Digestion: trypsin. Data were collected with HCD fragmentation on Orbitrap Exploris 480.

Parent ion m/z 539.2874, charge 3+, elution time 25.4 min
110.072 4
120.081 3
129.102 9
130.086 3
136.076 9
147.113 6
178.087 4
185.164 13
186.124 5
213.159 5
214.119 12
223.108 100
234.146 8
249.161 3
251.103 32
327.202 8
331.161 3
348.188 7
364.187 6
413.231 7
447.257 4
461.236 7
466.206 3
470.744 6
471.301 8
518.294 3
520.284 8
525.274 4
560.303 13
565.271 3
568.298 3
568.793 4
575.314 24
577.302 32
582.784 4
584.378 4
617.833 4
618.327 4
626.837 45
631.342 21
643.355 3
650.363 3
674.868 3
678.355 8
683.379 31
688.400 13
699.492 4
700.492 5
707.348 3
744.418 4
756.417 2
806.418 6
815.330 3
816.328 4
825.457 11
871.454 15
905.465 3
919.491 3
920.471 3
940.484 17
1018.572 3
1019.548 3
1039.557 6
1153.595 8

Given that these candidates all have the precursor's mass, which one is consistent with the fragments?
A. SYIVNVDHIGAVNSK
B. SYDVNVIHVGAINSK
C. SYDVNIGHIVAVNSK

Option A. Tally of matched b and y ions: 19 for A, 8 for B and 7 for C.

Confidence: 0.99
Ion assignments: 110.07 -> imm(H) | 129.10 -> y_1-H2O | 130.09 -> y_1-NH3 | 136.08 -> imm(Y) | 147.11 -> y_1 | 185.16 -> internal IV-CO | 186.12 -> internal VN-CO | 213.16 -> internal IV | 214.12 -> internal VN | 223.11 -> a_2 | 234.15 -> y_2 | 251.10 -> b_2 | 327.20 -> internal IVN | 331.16 -> y_3-NH3 | 348.19 -> y_3 | 364.19 -> b_3 | 413.23 -> y_8 2+ | 447.26 -> y_4 | 466.21 -> internal NVDH | 470.74 -> y_9 2+ | 518.29 -> y_5 | 520.28 -> y_10 2+ | 568.30 -> y_11-H2O 2+ | 568.79 -> y_11-NH3 2+ | 575.31 -> y_6 | 577.30 -> b_5 | 617.83 -> y_12-H2O 2+ | 618.33 -> y_12-NH3 2+ | 626.84 -> y_12 2+ | 674.87 -> y_13-NH3 2+ | 683.38 -> y_13 2+ | 688.40 -> y_7 | 825.46 -> y_8 | 940.48 -> y_9 | 1039.56 -> y_10 | 1153.60 -> y_11
Another precursor seems to contribute: KTAGILGDDLAVNAEK, charge 3, m/z 538.96; its peaks: 461.24 -> y_4 | 560.30 -> y_5 | 584.38 -> b_6 | 631.34 -> y_6 | 871.45 -> b_9